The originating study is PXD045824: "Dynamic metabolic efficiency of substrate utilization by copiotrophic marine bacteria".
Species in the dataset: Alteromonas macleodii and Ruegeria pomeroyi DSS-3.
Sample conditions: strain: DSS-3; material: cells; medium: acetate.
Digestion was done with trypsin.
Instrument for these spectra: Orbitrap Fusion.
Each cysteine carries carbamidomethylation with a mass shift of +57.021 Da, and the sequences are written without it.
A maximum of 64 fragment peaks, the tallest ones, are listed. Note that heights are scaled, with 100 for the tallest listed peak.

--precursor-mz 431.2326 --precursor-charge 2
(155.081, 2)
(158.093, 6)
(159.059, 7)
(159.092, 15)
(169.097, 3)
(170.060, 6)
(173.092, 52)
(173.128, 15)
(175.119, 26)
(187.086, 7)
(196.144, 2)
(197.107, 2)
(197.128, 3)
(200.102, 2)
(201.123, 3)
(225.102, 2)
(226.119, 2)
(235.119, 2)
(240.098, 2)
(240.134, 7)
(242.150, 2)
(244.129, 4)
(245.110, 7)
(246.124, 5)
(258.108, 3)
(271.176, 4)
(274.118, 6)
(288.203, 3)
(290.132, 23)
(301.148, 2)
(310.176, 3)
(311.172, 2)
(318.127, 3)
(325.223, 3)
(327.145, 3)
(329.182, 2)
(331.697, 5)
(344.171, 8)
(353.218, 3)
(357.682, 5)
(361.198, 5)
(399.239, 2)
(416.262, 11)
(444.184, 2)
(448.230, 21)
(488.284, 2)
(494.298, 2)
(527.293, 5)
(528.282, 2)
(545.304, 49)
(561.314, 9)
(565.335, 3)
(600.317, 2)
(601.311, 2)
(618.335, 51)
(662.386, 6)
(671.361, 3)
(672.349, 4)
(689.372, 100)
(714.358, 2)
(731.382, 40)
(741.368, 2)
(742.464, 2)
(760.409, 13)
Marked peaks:
155.08 b(2)-H2O
158.09 y(1)-NH3
159.09 imm W
173.09 b(2)
173.13 internal-LS-CO
175.12 y(1)
200.10 internal-AAG
201.12 internal-LS
226.12 b(3)-H2O
242.15 internal-AGL
244.13 b(3)
246.12 internal-SW-CO
274.12 internal-SW
301.15 b(4)
329.18 internal-AGLS
344.17 y(2)-NH3
361.20 y(2)
448.23 y(3)
561.31 y(4)
601.31 y(5)-NH3
618.34 y(5)
671.36 y(6)-H2O
672.35 y(6)-NH3
689.37 y(6)
760.41 y(7)
Candidate: TAAGLSWR
Estimated probability: 0.99
Modifications: none; Molecular formula: C38H60N12O11; Monoisotopic mass: 860.4505 Da; Precursor error: +0.2 ppm; Protein match: Protein-L-isoaspartate O-methyltransferase (pcm-1, Q5LU20); Stretches of unproven order: none